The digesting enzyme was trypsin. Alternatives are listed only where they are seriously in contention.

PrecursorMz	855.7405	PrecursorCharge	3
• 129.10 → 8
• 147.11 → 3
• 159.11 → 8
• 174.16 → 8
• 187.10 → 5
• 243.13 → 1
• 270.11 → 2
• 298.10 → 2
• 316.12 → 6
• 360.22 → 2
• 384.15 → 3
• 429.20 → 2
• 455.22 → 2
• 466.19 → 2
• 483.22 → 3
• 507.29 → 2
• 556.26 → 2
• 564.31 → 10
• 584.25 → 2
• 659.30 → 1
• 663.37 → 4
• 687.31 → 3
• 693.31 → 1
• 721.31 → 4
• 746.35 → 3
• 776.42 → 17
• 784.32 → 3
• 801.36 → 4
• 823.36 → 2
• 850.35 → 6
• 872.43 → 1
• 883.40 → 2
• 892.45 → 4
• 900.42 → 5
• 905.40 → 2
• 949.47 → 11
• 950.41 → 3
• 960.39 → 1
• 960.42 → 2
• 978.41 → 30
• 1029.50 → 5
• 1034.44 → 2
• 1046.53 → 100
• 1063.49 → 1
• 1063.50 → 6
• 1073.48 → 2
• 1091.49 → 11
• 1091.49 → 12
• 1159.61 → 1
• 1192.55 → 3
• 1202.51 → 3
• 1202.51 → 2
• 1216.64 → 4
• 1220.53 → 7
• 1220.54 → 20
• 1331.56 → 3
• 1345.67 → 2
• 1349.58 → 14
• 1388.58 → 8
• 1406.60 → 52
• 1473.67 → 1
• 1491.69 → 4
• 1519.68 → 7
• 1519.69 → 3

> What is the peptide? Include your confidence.
1. SVEMHHEQLEEGLPGDNVGFNVK 99%

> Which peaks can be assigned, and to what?
- y_1, 147.11
- y_3, 360.22
- y_4, 507.29
- y_5, 564.31
- y_8, 892.45
- y_9, 949.47
- y_10, 1046.53
- y_11, 1159.61
- y_12, 1216.64
- y_13, 1345.67
- b_5, 584.25
- b_6, 721.31
- b_7, 850.35
- b_8, 978.41
- b_9, 1091.49
- b_10, 1220.54
- b_11, 1349.58
- b_12, 1406.60
- b_13, 1519.68
- y_1-H2O, 129.10
- y_10-NH3, 1029.50
- b_8-H2O, 960.39
- b_9-H2O, 1073.48
- b_11-H2O, 1331.56
- b_12-H2O, 1388.58
- a_2, 159.11
- a_5, 556.26
- a_6, 693.31
- a_9, 1063.50
- a_13, 1491.69
- internal LE, 243.13
- internal PGD, 270.11
- internal PGDN, 384.15
- internal LEEG, 429.20
- internal PGDNV, 483.22